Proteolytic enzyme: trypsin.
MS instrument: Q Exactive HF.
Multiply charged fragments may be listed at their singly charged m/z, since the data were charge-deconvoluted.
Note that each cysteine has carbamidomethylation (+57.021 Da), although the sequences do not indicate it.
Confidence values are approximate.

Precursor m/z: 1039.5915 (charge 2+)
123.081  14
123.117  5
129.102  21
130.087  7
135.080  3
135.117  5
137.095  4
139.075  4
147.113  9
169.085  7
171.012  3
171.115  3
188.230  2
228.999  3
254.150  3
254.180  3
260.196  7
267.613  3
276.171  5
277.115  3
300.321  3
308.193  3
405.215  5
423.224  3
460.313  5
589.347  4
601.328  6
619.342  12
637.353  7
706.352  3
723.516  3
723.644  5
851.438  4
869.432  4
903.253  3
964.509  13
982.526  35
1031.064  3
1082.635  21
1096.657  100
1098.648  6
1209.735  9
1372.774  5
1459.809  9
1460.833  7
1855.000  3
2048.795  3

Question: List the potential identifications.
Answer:
1. KFETLSYLPPLTVESLLK, probability 99%

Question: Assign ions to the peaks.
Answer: 1096.657 [y10], 982.526 [b8], 129.102 [y1-H2O], 964.509 [b8-H2O], 619.342 [b5], 147.113 [y1], 1209.735 [y11], 637.353 [PPLTVE internal], 130.087 [y1-NH3], 260.196 [y2], 601.328 [b5-H2O], 276.171 [b2], 460.313 [y4], 405.215 [b3], 1372.774 [b12-H2O], 851.438 [b7-H2O], 589.347 [y5], 869.432 [b7], 1031.064 [precursor-NH3 2+], 277.115 [FE internal]

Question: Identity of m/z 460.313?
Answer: It is y4 at m/z 460.313: the last 4 residues (SLLK), charge 1+.

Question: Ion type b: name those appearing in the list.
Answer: b2, b3, b5, b7 and b8.

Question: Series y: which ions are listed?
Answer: y1, y2, y4, y5, y10 and y11.

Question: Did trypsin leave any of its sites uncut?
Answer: missed=1; after K1.